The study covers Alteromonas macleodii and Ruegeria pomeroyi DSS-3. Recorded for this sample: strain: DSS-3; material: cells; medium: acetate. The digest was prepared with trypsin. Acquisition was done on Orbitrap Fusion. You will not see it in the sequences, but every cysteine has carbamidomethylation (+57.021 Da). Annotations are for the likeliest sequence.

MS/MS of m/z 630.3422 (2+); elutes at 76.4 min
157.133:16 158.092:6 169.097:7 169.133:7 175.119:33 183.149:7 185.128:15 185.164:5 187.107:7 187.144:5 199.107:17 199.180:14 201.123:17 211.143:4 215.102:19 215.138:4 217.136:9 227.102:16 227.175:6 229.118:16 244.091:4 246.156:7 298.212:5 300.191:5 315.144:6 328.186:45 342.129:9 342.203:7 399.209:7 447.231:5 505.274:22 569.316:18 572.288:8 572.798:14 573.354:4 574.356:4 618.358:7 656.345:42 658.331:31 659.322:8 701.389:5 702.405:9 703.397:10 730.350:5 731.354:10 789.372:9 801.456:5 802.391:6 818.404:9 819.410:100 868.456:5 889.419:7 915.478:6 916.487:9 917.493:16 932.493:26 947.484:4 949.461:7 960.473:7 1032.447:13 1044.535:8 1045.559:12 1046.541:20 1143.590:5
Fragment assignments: 175.119 y1 +R; 399.209 y3 +SH; 569.316 y5 +GL; 656.345 y6 +S; 819.410 y7 +Y; 932.493 y8 +I; 215.102 b2 +VD; 328.186 b3 +L; 158.092 y1-17; 802.391 y7-17; 572.288 y10-17(2+); 187.107 a2; 300.191 a3; 199.180 int(LI-28); 201.123 int(LS); 227.175 int(LI); 229.118 int(DL); 342.203 int(DLI)
Possible sequences: {"VDLIYSGLSHR": "99%"}
Modifications: none
Calculated mass: 1258.6670 Da
Mass error: +2.3 ppm
Bond coverage: 7 of 10
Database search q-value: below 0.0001
Protein: TRAP transporter small permease protein (SPO2572, Q5LQC0)
Protein positions: 94-104
Taxon: Ruegeria pomeroyi
Precursor neutral mass: 1258.670 Da
Probable second peptide in the scan: LTPEEALAGTTR [z=2] - 215.138 b2; 505.274 y5; 618.358 y6; 947.484 y9; 1044.535 y10